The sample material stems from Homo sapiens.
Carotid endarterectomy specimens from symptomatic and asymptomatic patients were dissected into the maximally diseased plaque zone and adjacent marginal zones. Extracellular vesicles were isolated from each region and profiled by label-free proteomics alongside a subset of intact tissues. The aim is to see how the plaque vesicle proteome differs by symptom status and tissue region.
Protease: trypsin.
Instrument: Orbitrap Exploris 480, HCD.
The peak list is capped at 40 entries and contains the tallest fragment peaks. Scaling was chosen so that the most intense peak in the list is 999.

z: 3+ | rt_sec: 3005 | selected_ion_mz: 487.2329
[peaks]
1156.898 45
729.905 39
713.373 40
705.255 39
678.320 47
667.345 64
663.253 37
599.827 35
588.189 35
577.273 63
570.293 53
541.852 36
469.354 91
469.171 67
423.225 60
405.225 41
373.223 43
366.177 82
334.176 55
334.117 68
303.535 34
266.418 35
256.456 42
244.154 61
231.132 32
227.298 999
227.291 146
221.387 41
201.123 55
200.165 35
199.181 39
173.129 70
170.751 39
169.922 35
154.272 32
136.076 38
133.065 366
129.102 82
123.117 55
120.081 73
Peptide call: DLHPNTDPFKFE
Chance of being right: 99%
Other possibilities: none in contention
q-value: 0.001
Protein match: Cadherin-13 (CDH13, P55290)
Residues: 610-621
Cleavage: one end was not made by the enzyme
Stretches of unproven order: D1-H3, P4-N5, K10-E12
Assigned peaks: 120.081: imm(F), 201.123: a2, 334.176: y5^2, 366.177: b3, 423.225: y3, 570.293: y4, 577.273: b5, 667.345: y5, 678.320: b6